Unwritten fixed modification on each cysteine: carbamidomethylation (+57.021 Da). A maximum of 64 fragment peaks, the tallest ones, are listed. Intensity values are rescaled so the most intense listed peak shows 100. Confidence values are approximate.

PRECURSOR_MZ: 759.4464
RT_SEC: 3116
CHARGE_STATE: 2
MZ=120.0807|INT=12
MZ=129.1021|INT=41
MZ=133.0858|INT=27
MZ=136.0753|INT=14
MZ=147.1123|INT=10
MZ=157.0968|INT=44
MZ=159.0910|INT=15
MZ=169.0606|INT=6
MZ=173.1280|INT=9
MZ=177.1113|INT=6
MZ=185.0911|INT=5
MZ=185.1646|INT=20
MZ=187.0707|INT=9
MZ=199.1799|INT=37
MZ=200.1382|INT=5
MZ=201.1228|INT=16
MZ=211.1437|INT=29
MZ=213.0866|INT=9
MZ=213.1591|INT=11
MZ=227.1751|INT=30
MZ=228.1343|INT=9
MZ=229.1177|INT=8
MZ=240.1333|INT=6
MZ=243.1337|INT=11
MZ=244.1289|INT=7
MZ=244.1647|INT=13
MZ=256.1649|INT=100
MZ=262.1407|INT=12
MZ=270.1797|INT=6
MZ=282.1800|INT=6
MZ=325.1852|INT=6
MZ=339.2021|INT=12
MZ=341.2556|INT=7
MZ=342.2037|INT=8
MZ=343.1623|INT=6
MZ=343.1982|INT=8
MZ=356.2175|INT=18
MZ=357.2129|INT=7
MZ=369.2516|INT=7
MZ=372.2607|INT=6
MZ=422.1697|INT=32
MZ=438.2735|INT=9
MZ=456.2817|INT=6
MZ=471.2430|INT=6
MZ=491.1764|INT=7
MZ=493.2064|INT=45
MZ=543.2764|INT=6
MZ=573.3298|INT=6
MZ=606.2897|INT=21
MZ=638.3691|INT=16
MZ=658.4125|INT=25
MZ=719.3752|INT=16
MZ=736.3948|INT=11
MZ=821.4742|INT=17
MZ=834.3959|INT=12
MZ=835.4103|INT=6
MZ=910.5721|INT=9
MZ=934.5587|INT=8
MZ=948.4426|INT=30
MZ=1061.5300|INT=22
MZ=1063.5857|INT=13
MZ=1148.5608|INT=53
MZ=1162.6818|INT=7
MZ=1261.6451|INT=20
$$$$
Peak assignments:
147.1123,y1 +K
658.4125,y6
821.4742,y7 +Y
934.5587,y8 +L
227.1751,b2 +IL
356.2175,b3 +E
129.1021,y1-H2O
573.3298,y10-NH3²⁺
199.1799,a2
136.0753,Imm-Y
Proposed sequence: ILEVELYPTLLSK, almost certain, 99%
Error: +2.0 ppm | Intensity explained: 20% | Bonds covered: 6 of 12 | Residues the ladder does not order: V4-E5, P8-S12

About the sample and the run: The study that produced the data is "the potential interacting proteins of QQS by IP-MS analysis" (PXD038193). The origin of the sample is Arabidopsis thaliana. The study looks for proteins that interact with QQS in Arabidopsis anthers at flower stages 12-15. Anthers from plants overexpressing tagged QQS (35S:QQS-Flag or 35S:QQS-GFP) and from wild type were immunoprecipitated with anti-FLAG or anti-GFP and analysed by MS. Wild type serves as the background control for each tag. The peptides result from digestion with trypsin. These are HCD spectra acquired on LTQ.